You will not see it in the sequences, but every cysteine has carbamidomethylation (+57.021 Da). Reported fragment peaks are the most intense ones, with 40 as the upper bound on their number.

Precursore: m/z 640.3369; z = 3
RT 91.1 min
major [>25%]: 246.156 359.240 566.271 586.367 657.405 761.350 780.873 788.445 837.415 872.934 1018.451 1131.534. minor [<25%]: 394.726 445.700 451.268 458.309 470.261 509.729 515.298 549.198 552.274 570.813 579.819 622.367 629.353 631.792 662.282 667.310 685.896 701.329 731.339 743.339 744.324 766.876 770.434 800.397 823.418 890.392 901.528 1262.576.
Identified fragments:
246.156 → y2
359.240 → y3
458.309 → y4
586.367 → y5
657.405 → y6
788.445 → y7
394.726 → y7++
901.528 → y8
451.268 → y8++
515.298 → y9++
579.819 → y10++
629.353 → y11++
685.896 → y12++
549.198 → b5
662.282 → b6
761.350 → b7
890.392 → b8
1018.451 → b9
1131.534 → b10
1262.576 → b11
570.813 → y10-H2O++
743.339 → b7-H2O
744.324 → b7-NH3
470.261 → int. LVEQ
Assignment: MSSNELVEQIMAQVIAR (prob. 90%)
Elemental formula: C80H139N23O27S2
Theoretical neutral mass: 1917.9652 Da
Precursor mass error: +12.3 ppm
Share of listed intensity explained: 51%
Bonds covered: 11 of 16
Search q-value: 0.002
Order taken from the database: M1-E5, A16-R17

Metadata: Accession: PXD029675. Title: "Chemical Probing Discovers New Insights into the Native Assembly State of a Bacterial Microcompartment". The origin of the sample is Salmonella enterica subsp. enterica serovar Typhimurium str. LT2. The sample: strain: LT2; treatment: DSSO cross-linker. For digestion, trypsin was used. Instrument: Orbitrap Fusion Lumos (fragmentation by CID).